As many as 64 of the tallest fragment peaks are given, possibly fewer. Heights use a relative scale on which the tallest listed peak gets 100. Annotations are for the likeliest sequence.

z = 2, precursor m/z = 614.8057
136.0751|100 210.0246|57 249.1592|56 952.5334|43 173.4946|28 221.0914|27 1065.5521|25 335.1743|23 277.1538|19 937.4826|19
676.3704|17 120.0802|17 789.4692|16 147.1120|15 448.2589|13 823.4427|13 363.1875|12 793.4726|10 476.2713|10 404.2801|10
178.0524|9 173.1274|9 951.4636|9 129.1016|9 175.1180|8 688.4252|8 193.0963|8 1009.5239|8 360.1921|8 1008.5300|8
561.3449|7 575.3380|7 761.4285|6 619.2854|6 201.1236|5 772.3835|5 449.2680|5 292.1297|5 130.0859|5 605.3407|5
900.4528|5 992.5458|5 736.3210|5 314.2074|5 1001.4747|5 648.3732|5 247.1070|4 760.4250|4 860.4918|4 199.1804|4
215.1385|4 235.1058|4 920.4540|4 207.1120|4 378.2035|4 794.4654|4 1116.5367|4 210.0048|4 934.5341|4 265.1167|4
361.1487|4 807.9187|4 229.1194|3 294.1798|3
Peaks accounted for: imm. F at 120.0802, y1-H2O at 129.1016, y1-NH3 at 130.0859, imm. Y at 136.0751, y1 at 147.1120, a2 at 193.0963, DI-CO internal at 201.1236, b2 at 221.0914, DI internal at 229.1194, b3 at 292.1297, y3 at 335.1743, y4 at 448.2589, y5 at 561.3449, y6 at 676.3704, y7 at 823.4427, y8-NH3 at 920.4540, y8 at 937.4826, b9 at 951.4636, y9 at 1008.5300, y10 at 1065.5521
Suggested sequence: YGANFDIIGMK
P(correct): 0.99
Alternative assignments: none close
Modifications: none | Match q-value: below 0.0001 | Precursor neutral mass: 1227.597 Da | Order not fixed by the main ion series: none

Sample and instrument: Biological source: Mus musculus. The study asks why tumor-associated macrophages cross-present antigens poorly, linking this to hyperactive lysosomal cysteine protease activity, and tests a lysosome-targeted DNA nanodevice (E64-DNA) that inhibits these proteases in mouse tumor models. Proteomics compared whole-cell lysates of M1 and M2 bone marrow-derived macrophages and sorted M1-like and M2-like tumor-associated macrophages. Proteins were subjected to digestion with trypsin. For these measurements the instrument was Orbitrap Fusion Lumos and fragmentation was done by HCD.